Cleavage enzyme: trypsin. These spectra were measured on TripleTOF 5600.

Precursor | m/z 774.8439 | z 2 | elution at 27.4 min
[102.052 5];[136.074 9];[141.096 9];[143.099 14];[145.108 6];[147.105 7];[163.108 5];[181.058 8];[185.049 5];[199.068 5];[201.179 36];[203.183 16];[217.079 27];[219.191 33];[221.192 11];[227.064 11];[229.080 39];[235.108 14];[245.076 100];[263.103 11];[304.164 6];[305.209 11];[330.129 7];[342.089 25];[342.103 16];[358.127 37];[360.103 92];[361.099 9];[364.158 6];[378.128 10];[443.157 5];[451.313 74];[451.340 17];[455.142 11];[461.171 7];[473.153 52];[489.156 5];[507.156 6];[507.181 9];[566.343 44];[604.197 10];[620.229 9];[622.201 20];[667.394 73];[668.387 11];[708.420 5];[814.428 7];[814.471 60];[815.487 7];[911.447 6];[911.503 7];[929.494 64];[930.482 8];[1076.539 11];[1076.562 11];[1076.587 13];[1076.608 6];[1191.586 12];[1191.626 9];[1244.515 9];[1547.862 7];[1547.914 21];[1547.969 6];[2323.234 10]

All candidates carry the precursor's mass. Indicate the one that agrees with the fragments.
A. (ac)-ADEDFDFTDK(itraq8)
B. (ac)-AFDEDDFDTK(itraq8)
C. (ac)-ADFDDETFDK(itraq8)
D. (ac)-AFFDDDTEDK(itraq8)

The answer is A.

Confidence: secure, 99%
Peak labels: 229.08 (b2); 235.11 (int(DF-CO)); 245.08 (int(DE)); 263.10 (int(DF)); 330.13 (a3); 358.13 (b3); 360.10 (int(DED)); 378.13 (int(DFD)); 451.31 (y1); 455.14 (b4-H2O); 473.15 (b4); 566.34 (y2); 620.23 (b5); 667.39 (y3); 814.47 (y4); 929.49 (y5); 1076.56 (y6); 1191.59 (y7)